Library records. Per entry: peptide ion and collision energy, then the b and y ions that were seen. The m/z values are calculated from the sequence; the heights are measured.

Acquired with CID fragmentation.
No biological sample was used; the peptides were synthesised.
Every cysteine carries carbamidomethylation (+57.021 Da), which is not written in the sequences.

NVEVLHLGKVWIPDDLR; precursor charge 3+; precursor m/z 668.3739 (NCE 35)
214.119|60 (b2)
288.203|310 (y2)
308.158|50 (y5 2+)
343.161|70 (b3)
364.701|10 (y6 2+)
403.230|50 (y3)
442.230|60 (b4)
495.790|30 (b9 2+)
507.274|20 (y8 2+)
518.257|20 (y4)
545.324|190 (b10 2+)
555.314|60 (b5)
571.322|10 (y9 2+)
599.833|60 (y10 2+)
615.310|999 (y5)
638.364|130 (b11 2+)
656.375|90 (y11 2+)
692.373|40 (b6)
694.906|210 (b12 2+)
724.904|160 (y12 2+)
728.394|200 (y6)
743.432|20 (b13 2+)
781.446|100 (y13 2+)
800.946|40 (b14 2+)
805.457|80 (b7)
830.980|130 (y14 2+)
858.459|619 (b15 2+)
862.478|70 (b8)
895.502|759 (y15 2+)
914.473|200 (y7)
990.573|50 (b9)
1013.541|50 (y8)
1089.641|40 (b10)
1275.721|20 (b11)
1388.805|50 (b12)

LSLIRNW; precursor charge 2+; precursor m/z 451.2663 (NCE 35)
201.123|408 (b2)
205.097|194 (y1)
314.207|133 (b3)
319.140|82 (y2)
349.221|41 (b6 2+)
351.208|377 (y5 2+)
394.724|51 (y6 2+)
427.292|163 (b4)
475.241|500 (y3)
583.393|102 (b5)
588.325|734 (y4)
697.436|245 (b6)
701.409|999 (y5)
788.441|285 (y6)

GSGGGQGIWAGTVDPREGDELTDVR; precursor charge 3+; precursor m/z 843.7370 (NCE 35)
274.187|80 (y2)
614.289|30 (b8)
643.820|999 (y11 2+)
701.334|40 (y12 2+)
732.389|40 (y6)
750.868|20 (y13 2+)
800.369|30 (b9)
801.392|50 (y14 2+)
829.903|160 (y15 2+)
865.421|140 (y16 2+)
871.406|30 (b10)
928.427|10 (b11)
958.461|480 (y17 2+)
1015.003|80 (y18 2+)
1043.514|210 (y19 2+)
1107.543|20 (y20 2+)
1128.543|130 (b13)
1136.054|20 (y21 2+)
1243.570|210 (b14)
1286.634|50 (y11)

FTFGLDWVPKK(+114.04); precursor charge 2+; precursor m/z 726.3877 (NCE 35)
249.123|10 (b2)
261.156|10 (y1)
389.251|30 (y2)
453.213|20 (b4)
486.303|999 (y3)
566.297|60 (b5)
585.372|200 (y4)
596.313|10 (b10 2+)
602.330|220 (y9 2+)
652.854|50 (y10 2+)
681.324|140 (b6)
771.451|220 (y5)
867.404|80 (b7)
886.478|230 (y6)
966.472|320 (b8)
999.562|40 (y7)
1056.584|90 (y8)
1203.652|50 (y9)

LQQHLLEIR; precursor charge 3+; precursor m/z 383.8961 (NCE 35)
175.119|64 (y1)
242.150|709 (b2)
254.137|129 (b4 2+)
288.203|774 (y2)
310.679|290 (b5 2+)
322.211|258 (y5 2+)
367.221|161 (b6 2+)
390.740|97 (y6 2+)
417.246|709 (y3)
431.743|161 (b7 2+)
454.769|999 (y7 2+)
507.267|387 (b4)
518.799|516 (y8 2+)
530.330|741 (y4)
620.352|64 (b5)
643.414|226 (y5)
733.436|32 (b6)

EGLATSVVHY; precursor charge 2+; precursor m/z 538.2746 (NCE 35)
182.081|136 (y1)
187.071|68 (b2)
300.155|114 (b3)
319.140|386 (y2)
353.182|227 (y6 2+)
371.193|114 (b4)
418.208|409 (y3)
445.243|45 (y8 2+)
447.738|91 (b9 2+)
472.240|159 (b5)
473.753|68 (y9 2+)
517.277|363 (y4)
604.309|999 (y5)
658.341|23 (b7)
705.357|863 (y6)
757.409|45 (b8)
776.394|431 (y7)
889.478|45 (y8)
894.468|114 (b9)